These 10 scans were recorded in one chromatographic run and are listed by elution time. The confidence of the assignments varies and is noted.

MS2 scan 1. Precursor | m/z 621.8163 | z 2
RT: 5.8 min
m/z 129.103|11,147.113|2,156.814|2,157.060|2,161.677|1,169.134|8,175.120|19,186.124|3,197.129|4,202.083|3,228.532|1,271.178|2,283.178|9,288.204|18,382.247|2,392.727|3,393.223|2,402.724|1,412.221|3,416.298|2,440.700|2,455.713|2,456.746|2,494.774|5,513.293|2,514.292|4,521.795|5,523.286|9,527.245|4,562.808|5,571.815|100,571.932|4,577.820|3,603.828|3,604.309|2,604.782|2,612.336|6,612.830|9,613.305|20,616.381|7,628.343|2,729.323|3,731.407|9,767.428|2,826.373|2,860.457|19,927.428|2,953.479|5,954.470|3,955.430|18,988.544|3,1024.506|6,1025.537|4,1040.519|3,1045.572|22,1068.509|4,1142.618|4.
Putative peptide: NSAGERNPELR
Confidence: 99%
PTMs: none
Matched intensity: 28%
Backbone bonds with an ion: 7 of 10
Species: Acididesulfobacillus acetoxydans
Ions assigned: y1 175.120, b2 202.083, y2-NH3 271.178, y2 288.204, y6^2+ 392.727, p-NH3^2+ 613.305, y5 628.343, b7 729.323, y6-NH3 767.428, b8 826.373, a9 927.428, y8-NH3 953.479, b9 955.430, y9-NH3 1024.506, a10 1040.519, b10 1068.509
Probably mixed in: VPGKEDAELKR (2+, m/z 621.35): b2 197.129, b4 382.247, y3 416.298, y5 616.381, y6 731.407, y8 988.544, y9 1045.572, y10 1142.618

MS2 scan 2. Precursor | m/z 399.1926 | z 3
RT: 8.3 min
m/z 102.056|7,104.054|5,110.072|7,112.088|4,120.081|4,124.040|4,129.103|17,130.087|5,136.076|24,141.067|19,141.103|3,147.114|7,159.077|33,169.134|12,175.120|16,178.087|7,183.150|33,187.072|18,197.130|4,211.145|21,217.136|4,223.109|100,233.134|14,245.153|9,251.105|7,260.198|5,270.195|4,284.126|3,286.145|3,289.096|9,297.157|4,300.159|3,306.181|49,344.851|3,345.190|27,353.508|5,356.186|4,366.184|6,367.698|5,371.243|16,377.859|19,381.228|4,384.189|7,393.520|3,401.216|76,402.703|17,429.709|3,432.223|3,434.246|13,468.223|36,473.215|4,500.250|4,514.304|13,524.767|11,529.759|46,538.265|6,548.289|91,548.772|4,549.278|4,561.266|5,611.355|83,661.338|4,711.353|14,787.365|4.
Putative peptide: M[Oxidation]LMDAETGRR
Confidence: 90%
PTMs: oxidation on M1
Matched intensity: 17%
Backbone bonds with an ion: 6 of 9
Species: Acididesulfobacillus acetoxydans
Ions assigned: imm. E 102.056, imm. M 104.054, imm. R-NH3 112.088, y1 175.120, b2-CH4SO 197.130, a2 233.134, y4^2+ 245.153, y6^2+ 345.190, p-CH4SO^3+ 377.859, p-NH3^3+ 393.520, y7^2+ 402.703, y8^2+ 468.223, y9^2+ 524.767, y7-NH3 787.365
Probably mixed in: GEPLPER (2+, m/z 399.21): b2 187.072, b3 284.126, y3 401.216, y4 514.304, y5 611.355

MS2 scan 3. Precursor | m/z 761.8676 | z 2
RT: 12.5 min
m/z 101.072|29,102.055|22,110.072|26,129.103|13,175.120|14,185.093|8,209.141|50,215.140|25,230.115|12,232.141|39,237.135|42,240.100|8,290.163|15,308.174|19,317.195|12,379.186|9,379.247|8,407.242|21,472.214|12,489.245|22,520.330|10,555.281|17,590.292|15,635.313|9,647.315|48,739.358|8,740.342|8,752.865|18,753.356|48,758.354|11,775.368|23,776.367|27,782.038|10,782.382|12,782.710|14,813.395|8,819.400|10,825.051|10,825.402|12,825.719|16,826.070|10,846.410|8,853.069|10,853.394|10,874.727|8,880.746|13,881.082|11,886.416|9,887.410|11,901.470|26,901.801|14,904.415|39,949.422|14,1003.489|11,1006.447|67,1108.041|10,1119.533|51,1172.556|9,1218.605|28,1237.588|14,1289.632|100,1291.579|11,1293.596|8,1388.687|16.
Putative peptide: REGEIFGGTGTGEGR
Confidence: 90%
PTMs: none
Matched intensity: 15%
Backbone bonds with an ion: 5 of 14
Species: Acididesulfobacillus acetoxydans
Ions assigned: imm. E 102.055, y1 175.120, y2 232.141, b4 472.214, p-H2O^2+ 752.865, p-NH3^2+ 753.356, b8 846.410, y13 1237.588, b13 1291.579

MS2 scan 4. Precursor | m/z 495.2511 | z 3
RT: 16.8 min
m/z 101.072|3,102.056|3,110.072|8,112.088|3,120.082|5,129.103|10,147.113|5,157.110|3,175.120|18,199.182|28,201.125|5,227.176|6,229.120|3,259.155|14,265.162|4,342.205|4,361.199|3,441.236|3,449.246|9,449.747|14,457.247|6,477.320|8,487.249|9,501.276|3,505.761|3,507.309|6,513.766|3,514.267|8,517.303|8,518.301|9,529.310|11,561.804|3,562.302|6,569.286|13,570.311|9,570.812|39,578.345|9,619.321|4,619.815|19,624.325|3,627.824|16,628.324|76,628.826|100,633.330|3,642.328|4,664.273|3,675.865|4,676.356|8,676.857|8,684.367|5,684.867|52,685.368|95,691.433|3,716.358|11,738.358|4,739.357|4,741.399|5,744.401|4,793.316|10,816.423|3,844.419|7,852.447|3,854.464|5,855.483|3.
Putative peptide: GRDDYGELAGFKR
Confidence: 90%
PTMs: none
Matched intensity: 10%
Backbone bonds with an ion: 5 of 12
Species: Acididesulfobacillus acetoxydans
Ions assigned: imm. E 102.056, imm. R-NH3 112.088, imm. F 120.082, y1-H2O 157.110, y1 175.120, y4 507.309, y10-H2O^2+ 569.286, y5 578.345, b6 664.273, y6 691.433, b7 793.316

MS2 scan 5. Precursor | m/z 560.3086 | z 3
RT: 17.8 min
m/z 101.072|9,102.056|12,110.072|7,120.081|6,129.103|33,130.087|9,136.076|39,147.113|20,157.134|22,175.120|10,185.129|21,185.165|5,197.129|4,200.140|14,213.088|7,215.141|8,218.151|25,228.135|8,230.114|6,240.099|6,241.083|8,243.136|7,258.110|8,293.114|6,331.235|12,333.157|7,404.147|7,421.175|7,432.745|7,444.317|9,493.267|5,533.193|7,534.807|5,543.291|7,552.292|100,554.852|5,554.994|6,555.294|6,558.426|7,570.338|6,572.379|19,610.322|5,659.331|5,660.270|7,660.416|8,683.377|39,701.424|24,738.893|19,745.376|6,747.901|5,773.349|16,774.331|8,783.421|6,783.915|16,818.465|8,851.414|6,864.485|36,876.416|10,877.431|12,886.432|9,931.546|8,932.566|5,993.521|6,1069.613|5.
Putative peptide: LAEPEAHLTEALKEK
Confidence: 99%
PTMs: none
Matched intensity: 27%
Backbone bonds with an ion: 7 of 14
Species: Acididesulfobacillus acetoxydans
Ions assigned: imm. E 102.056, imm. H 110.072, y1-H2O 129.103, y1-NH3 130.087, y1 147.113, a2 157.134, b2 185.129, y9^2+ 534.807, y12^2+ 683.377, y13-H2O^2+ 738.893, y13^2+ 747.901, y14^2+ 783.421, y7 818.465, y8 931.546
Probably mixed in: QEYEQLIAK (2+, m/z 561.30): y2 218.151, b2 258.110, y3 331.235, b3 421.175, y4 444.317, y5 572.379, y6 701.424, y7 864.485

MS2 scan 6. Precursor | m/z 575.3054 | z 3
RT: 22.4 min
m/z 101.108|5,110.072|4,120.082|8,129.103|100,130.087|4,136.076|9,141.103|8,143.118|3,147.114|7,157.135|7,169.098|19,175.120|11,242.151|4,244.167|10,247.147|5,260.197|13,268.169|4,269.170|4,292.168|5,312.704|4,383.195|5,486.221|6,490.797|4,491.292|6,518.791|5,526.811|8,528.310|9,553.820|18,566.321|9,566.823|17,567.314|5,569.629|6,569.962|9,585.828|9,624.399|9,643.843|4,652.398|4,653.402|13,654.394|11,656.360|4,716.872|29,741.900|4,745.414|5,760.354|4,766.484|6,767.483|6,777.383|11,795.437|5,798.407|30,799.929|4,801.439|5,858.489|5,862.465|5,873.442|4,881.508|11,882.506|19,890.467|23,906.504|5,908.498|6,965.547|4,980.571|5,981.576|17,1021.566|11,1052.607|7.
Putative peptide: KYFDDFNVAPPVRR
Confidence: 90%
PTMs: none
Matched intensity: 23%
Backbone bonds with an ion: 6 of 13
Species: Acididesulfobacillus acetoxydans
Ions assigned: a1 101.108, imm. F 120.082, imm. Y 136.076, y1 175.120, VAP internal 268.169, b2 292.168, y5^2+ 312.704, y9^2+ 528.310, p-NH3^3+ 569.629, p-NH3^3+ 13C 569.962, y10^2+ 585.828, y5 624.399, y12^2+ 716.872, y13^2+ 798.407
Probably mixed in: KYLNEEIKL (2+, m/z 575.33): y2 260.197, y6 745.414, b6 777.383, b7 890.467, y8 1021.566

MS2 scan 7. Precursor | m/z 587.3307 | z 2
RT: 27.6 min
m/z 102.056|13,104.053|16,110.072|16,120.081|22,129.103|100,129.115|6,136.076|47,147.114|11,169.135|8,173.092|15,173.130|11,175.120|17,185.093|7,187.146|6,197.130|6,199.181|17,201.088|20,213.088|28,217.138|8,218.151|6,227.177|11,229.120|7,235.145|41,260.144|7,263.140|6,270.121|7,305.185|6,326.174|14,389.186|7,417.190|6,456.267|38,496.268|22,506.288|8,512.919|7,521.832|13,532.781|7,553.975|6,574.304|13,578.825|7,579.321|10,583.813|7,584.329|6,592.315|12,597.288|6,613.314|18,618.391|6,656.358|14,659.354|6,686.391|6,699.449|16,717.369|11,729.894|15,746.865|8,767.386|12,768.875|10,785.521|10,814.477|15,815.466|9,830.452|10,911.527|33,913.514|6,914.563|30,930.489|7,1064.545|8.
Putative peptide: VYPDLPALTGK
Confidence: 98%
PTMs: none
Matched intensity: 38%
Backbone bonds with an ion: 5 of 10
Species: Acididesulfobacillus acetoxydans
Ions assigned: y1-H2O 129.103, imm. Y 136.076, y1 147.114, a2 235.145, b2 263.140, y3 305.185, PDL internal 326.174, y9^2+ 456.267, p-NH3^2+ 578.825, p-NH3^2+ 13C 579.321, y7 699.449, y8 814.477, y9 911.527

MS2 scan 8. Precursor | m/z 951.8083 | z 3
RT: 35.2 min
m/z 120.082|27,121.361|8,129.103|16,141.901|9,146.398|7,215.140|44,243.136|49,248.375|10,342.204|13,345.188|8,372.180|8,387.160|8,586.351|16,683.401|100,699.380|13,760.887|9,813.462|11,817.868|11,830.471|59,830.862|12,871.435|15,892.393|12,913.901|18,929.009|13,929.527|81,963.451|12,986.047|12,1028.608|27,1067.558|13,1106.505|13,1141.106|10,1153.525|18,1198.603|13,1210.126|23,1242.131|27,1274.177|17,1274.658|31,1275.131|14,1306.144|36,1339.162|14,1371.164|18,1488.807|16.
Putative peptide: IEESDM[Oxidation]YLRPDPDTFVVFPWRPK
Confidence: 90%
PTMs: oxidation on M6
Matched intensity: 51%
Backbone bonds with an ion: 9 of 22
Species: Acididesulfobacillus acetoxydans
Ions assigned: imm. F 120.082, y1-H2O 129.103, a2 215.140, b2 243.136, y5^2+ 342.204, b3 372.180, y4 586.351, y5 683.401, y6 830.471, b14-H2O^2+ 830.862, y15^2+ 929.009, y8 1028.608, b9 1153.525, y21^2+ 1306.144, y12 1488.807

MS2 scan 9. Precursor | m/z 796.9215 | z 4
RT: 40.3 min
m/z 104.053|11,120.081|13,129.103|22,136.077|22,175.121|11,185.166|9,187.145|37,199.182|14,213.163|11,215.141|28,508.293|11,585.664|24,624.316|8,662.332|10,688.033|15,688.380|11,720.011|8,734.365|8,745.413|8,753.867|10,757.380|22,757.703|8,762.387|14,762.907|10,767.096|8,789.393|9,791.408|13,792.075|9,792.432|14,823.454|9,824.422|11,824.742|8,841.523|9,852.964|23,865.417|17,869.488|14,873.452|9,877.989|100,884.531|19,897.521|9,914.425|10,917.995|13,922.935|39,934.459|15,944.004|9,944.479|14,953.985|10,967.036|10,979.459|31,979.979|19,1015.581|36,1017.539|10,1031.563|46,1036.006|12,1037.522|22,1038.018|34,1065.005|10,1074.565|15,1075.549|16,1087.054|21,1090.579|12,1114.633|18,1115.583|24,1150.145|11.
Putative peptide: LIVKDFPAMVIIDSEGNNLYETGKAQYR
Confidence: 90%
PTMs: none
Matched intensity: 31%
Backbone bonds with an ion: 10 of 27
Species: Acididesulfobacillus acetoxydans
Ions assigned: imm. M 104.053, imm. F 120.081, imm. Y 136.077, y1 175.121, a2 199.182, b9^2+ 508.293, y13^2+ 757.380, y21^3+ 791.408, p-H2O^4+ 792.432, y7 823.454, y15^2+ 865.417, b8 884.531, y16-NH3^2+ 914.425, y16^2+ 922.935, y8-H2O 934.459, y17^2+ 979.459, b9 1015.581, y18^2+ 1036.006, b10 1114.633

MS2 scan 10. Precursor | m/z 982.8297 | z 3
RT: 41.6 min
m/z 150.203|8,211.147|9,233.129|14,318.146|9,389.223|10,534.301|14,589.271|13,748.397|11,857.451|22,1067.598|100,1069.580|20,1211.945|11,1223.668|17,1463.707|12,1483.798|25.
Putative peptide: NGTYGILSTADAQGNPYGVPLSYVYIGR
Confidence: 60%
Not ruled out: anything else (prob. 40%)
Ions assigned: PYG internal 318.146, y9^2+ 534.301, b6-NH3 589.271, y7 857.451, y9 1067.598, y11 1223.668, y13 1483.798

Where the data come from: Species sampled: Acididesulfobacillus acetoxydans. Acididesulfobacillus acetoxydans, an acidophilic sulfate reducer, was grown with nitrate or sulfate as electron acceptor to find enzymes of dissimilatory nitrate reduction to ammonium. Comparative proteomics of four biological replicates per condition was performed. Sample details: strain: DSM 29876; material: cells; medium: anoxic basal medium with glycerol and yeast extract; time: mid-exponential phase; treatment: nitrate as electron acceptor (20 mM nitrate). Protease: trypsin. Measured on Orbitrap Exploris 480 (HCD).